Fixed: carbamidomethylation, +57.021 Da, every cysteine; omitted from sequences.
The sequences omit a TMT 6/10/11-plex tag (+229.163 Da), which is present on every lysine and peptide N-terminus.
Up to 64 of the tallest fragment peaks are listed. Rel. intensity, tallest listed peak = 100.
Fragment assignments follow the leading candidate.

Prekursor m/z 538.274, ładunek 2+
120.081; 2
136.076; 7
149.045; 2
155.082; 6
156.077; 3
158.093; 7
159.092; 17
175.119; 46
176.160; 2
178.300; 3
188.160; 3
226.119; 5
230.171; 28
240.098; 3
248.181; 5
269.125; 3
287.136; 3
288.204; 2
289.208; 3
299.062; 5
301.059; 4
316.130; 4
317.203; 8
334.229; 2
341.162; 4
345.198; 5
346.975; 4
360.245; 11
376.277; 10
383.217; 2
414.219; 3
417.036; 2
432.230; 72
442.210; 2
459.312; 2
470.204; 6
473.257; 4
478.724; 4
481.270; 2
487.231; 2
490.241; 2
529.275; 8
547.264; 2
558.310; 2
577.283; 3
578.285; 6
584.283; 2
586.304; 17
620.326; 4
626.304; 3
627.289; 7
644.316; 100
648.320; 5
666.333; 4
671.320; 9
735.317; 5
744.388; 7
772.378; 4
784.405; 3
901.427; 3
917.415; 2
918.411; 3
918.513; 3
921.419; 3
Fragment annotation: y1 +R at 175.119; y3 +WE at 490.241; y4 +G at 547.264; y5 +P at 644.316; b1 +S at 317.203; b2 +D at 432.230; b4 +PG at 586.304; b5 +W at 772.378; b6 +E at 901.427; y1-NH3 at 158.093; y2-NH3 at 287.136; y5-H2O at 626.304; y5-NH3 at 627.289; b2-H2O at 414.219; a1 at 289.208; a4 at 558.310; a5 at 744.388; int PG at 155.082; int WE at 316.130; int PGW at 341.162; int PGWE at 470.204; Imm-W at 159.092; tag ion at 230.171
Interpretation: SDPGWER (prob. 0.99)
Matched intensity: 68%
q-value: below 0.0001
Source protein: Misshapen-like kinase 1 (Mink1, Q9JM52)
Location: 706-712
Protein's organism: Mus musculus

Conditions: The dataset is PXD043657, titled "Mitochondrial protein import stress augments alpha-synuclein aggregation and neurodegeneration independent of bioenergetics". The analysed material came from Mus musculus. The sample: material: spinal cord, Triton X-100 insoluble fraction; extract: 0.5% Triton X-100 insoluble fraction. The proteins underwent trypsin digestion. Data were collected on Orbitrap Fusion Lumos.